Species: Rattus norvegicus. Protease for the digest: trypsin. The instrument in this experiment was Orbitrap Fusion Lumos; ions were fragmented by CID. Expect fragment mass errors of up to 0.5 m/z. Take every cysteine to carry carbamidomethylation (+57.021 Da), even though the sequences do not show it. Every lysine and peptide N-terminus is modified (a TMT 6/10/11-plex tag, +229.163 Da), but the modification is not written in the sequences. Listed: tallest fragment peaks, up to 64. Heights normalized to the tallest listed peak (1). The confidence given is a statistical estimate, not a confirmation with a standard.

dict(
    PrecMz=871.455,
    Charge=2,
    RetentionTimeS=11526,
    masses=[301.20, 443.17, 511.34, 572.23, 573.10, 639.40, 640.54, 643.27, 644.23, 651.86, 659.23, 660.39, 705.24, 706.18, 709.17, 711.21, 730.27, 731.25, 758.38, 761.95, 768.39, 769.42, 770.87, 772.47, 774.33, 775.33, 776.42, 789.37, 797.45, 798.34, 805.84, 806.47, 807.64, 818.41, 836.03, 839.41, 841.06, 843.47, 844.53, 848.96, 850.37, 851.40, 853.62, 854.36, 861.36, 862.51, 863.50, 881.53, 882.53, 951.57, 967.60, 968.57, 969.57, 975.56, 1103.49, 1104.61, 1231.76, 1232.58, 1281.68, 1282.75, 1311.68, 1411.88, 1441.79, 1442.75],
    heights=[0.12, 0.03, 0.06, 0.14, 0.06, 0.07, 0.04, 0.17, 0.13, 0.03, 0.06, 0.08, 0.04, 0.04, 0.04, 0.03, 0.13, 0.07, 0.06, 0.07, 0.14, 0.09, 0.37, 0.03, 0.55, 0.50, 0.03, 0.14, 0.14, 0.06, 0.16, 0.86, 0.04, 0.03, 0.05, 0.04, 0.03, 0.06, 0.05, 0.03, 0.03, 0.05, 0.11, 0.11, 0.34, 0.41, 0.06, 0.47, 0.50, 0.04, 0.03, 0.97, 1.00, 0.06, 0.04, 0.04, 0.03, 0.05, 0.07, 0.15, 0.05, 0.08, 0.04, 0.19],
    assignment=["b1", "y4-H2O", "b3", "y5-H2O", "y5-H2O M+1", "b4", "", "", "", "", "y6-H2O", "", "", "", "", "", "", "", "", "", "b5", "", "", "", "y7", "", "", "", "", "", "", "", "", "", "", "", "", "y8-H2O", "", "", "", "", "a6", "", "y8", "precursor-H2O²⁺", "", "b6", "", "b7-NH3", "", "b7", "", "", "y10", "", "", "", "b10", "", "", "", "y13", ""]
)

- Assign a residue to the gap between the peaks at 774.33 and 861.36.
  Taking the difference yields 87.03, in agreement with serine (S), residue mass 87.03.

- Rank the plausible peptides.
  1. APLQELSPSEEEAL: very high, 99%

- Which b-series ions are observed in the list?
  b1, b3, b4, b5, b6, b7 and b10.

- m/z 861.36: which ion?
  Peak m/z 861.36 -> y8: the last 8 residues (SPSEEEAL), charge 1+.

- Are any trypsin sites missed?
  No site was missed.

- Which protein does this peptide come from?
  4-hydroxy-2-oxoglutarate aldolase, mitochondrial (Hoga1, A6JHA2), residues 298 to 311.